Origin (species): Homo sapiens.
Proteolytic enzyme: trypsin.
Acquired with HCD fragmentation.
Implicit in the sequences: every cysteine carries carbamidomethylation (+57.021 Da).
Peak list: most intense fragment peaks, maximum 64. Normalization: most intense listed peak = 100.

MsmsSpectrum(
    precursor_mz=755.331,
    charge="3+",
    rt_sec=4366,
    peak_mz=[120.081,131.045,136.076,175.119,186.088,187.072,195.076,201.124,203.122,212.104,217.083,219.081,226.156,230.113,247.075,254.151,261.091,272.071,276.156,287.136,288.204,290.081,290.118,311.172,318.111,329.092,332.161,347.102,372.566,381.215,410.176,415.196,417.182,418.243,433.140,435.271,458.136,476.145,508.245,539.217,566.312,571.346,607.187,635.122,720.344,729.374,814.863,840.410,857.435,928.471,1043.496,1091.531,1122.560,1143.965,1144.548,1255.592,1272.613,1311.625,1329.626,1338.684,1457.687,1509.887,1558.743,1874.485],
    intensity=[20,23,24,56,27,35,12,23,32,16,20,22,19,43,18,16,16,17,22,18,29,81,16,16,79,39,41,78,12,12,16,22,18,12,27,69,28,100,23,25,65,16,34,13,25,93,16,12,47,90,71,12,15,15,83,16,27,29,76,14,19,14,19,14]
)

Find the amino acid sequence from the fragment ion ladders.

Precursor m/z 755.331 at 3+ works out to 2262.971 Da neutral mass.

y series, read from the C-terminus, beginning at water plus a proton (19.018):
y1 175.119: +156.101 = R
y2 288.204: +113.085 = L/I
y3 435.271: +147.067 = F
y4 566.312: +131.041 = M
y5 729.374: +163.062 = Y
y6 857.435: +128.061 = Q
y7 928.471: +71.036 = A
y8 1043.496: +115.025 = D
y9 1144.548: +101.052 = T
y10 1272.613: +128.065 = Q
y11 1329.626: +57.013 = G
y12 1457.687: +128.061 = Q
y13 1558.743: +101.056 = T
Interval from the last y ion to the full peptide (MH+): 705.24 = a gap that this step does not resolve

b ions, from the N-terminus, starting at a proton (1.007):
b2 290.081: +289.074 = perhaps C(+57.02) + E (order unknown)
b3 347.102: +57.021 = G
b4 476.145: +129.043 = E
b5 607.187: +131.042 = M

Given the precursor mass, the b ion at 607.187 and the y ion at 1558.743 break bonds that are 99.06 apart: V

Together the steps give [289.074 Da]GEMVTQGQTDAQYMFLR, with each open stretch written as its mass. Any L could be I.

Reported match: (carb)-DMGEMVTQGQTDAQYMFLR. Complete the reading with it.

289.074: (carb)-DM, 289.073 by calculation
Whole peptide: calculated 2262.971 Da, measured 2262.971.

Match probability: 0.99
Matched peaks: {"F immonium": 120.081, "a1": 131.045, "Y immonium": 136.076, "y1": 175.119, "int QG": 186.088, "int GE": 187.072, "int VT": 201.124, "int TQ-H2O": 212.104, "int TD": 217.083, "int TQ": 230.113, "int EM": 261.091, "b2-H2O": 272.071, "int TQG": 287.136, "y2": 288.204, "b2": 290.081, "int MGE": 318.111, "b3-H2O": 329.092, "b3": 347.102, "int TQGQ": 415.196, "int GEMV": 417.182, "y3-NH3": 418.243, "y3": 435.271, "b4-H2O": 458.136, "b4": 476.145, "y4": 566.312, "b5": 607.187, "y12-H2O^2+": 720.344, "y5": 729.374, "y6-NH3": 840.410, "y6": 857.435, "y7": 928.471, "y8": 1043.496, "y9": 1144.548, "y10": 1272.613, "y11-H2O": 1311.625, "y11": 1329.626, "y12": 1457.687, "y13": 1558.743}